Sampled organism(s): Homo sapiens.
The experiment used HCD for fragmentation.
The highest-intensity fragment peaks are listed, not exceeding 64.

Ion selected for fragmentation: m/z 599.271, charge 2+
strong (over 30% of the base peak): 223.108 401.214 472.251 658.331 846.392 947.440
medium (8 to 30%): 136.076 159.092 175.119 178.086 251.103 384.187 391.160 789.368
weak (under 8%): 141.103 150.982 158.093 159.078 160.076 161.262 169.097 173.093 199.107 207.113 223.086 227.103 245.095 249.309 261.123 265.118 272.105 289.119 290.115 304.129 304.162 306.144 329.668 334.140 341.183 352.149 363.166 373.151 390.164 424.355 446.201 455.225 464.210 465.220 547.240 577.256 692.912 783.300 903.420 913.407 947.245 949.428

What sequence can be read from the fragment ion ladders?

With m/z 599.271 and charge 2+, the precursor has a neutral mass of 1196.527 Da.

The y series goes from the C-terminus, and its starting value is water plus a proton (19.018):
y1 175.119: +156.101 = R
y2 304.162: +129.043 = E
y3 401.214: +97.052 = P
y4 472.251: +71.037 = A
y5 658.331: +186.080 = W
y6 789.368: +131.037 = M
y7 846.392: +57.024 = G
y8 947.440: +101.048 = T
Difference between MH+ and the last y ion: 250.09 = tentatively S + Y, order unknown

The b-ion series, read from the N-terminus, with a start of 1.007 (one proton):
b2 251.103: +250.096 = tentatively S + Y, order unknown
b3 352.149: +101.046 = T

These steps get as far as <gap 250.096>TGMWAPER, leaving the gaps open.

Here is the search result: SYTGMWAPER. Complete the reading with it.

Gap 250.096 -> SY (250.095)
Its calculated mass is 1196.528 Da, and the precursor gives 1196.527.

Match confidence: near certain, 99%
Explained peaks: y1 175.119; y2 304.162; y3 401.214; y4 472.251; y5 658.331; y5^2+ 329.668; y6 789.368; y7 846.392; y8 947.440; b2 251.103; b3 352.149; y1-NH3 158.093; y3-NH3 384.187; y4-NH3 455.225; y8-H2O^2+ 465.220; y9-NH3^2+ 547.240; b3-H2O 334.140; b4-H2O 391.160; a2 223.108; int. AP-CO 141.103; int. AP 169.097; int. PE-CO 199.107; int. PE 227.103; int. YT 265.118; int. TGM-H2O 272.105; int. TGM 290.115; Imm-Y 136.076; Imm-W 159.092